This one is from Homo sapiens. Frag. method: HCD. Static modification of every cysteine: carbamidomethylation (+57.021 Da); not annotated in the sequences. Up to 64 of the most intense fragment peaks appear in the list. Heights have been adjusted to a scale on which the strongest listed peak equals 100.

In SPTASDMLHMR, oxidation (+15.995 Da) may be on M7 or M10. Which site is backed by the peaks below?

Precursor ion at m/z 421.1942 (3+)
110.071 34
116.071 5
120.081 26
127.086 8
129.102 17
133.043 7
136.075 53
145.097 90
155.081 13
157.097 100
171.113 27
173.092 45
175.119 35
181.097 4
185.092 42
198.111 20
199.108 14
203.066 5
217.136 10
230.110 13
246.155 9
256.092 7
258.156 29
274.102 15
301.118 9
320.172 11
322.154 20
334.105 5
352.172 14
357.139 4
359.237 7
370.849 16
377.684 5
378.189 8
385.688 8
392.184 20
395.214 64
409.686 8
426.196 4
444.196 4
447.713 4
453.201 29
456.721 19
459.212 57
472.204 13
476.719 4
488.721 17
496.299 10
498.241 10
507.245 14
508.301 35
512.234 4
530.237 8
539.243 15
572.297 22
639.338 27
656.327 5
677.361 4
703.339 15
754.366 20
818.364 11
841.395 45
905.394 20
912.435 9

The residue carrying it is M10: SPTASDMLHM[Oxidation]R. The signal assigned to y2 at 322.154, y3 at 459.212 and y4 at 572.297 is compatible with M10 and not with M7.

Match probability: 0.99
Ions assigned: imm. H (110.07) | a2 (157.10) | y1 (175.12) | b2 (185.09) | y3-CH4SO++ (198.11) | y3++ (230.11) | internal ASD-H2O (256.09) | y2-CH4SO (258.16) | internal ASD (274.10) | y5-CH4SO++ (320.17) | y2 (322.15) | internal SDM (334.11) | y5++ (352.17) | y6-CH4SO++ (377.68) | y10+++ (392.18) | y3-CH4SO (395.21) | y6++ (409.69) | b5-H2O (426.20) | y7-H2O++ (444.20) | y7++ (453.20) | y8-CH4SO++ (456.72) | y3 (459.21) | internal PTASD (472.20) | y8++ (488.72) | y9-CH4SO++ (507.25) | y4-CH4SO (508.30) | y9-H2O++ (530.24) | y9++ (539.24) | y4 (572.30) | y5-CH4SO (639.34) | y5 (703.34) | y6-CH4SO (754.37) | y6 (818.36) | y7-CH4SO (841.40) | y7 (905.39) | y8-CH4SO (912.44)